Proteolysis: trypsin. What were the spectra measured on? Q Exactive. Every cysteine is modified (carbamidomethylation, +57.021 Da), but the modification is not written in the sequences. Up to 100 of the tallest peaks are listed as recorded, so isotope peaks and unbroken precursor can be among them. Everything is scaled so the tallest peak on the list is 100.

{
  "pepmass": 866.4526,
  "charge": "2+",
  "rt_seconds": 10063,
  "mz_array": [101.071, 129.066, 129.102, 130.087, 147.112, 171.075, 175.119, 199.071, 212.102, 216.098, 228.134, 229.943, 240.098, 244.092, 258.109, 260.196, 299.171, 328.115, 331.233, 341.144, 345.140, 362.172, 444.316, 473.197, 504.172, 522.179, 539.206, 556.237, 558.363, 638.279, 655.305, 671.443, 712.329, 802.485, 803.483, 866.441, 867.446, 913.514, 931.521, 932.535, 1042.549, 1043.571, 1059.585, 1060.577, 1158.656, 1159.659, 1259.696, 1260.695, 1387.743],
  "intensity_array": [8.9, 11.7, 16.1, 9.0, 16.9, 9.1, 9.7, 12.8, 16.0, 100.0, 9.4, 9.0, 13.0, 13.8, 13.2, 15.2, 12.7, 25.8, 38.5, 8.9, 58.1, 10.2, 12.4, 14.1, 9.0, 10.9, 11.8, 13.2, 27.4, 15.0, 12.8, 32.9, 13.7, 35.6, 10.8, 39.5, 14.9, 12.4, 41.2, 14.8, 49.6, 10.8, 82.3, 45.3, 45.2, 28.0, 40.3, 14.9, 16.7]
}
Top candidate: TNEQTVQEMLNLAIK, 0.99
Elemental formula: C73H126N20O26S | Backbone bonds with an ion: 13 of 14 | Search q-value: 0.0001 | Neutral mass: 1730.891 Da | Order taken from the database: T1-N2
Assigned peaks: immonium Q (101.071), y1-H2O (129.102), y1-NH3 (130.087), y1 (147.112), b2-NH3 (199.071), b2 (216.098), VQ internal (228.134), EQ-H2O internal (240.098), NE internal (244.092), EQ internal (258.109), y2 (260.196), NLA internal (299.171), b3-NH3 (328.115), y3 (331.233), b3 (345.140), y4 (444.316), b4 (473.197), b5-H2O (556.237), y5 (558.363), b6-H2O (655.305), y6 (671.443), y7 (802.485), y7 isotope (803.483), y8-H2O (913.514), y8 (931.521), y9-NH3 (1042.549), y9 (1059.585), y10 (1158.656), y10 isotope (1159.659), y11 (1259.696), y11 isotope (1260.695), y12 (1387.743)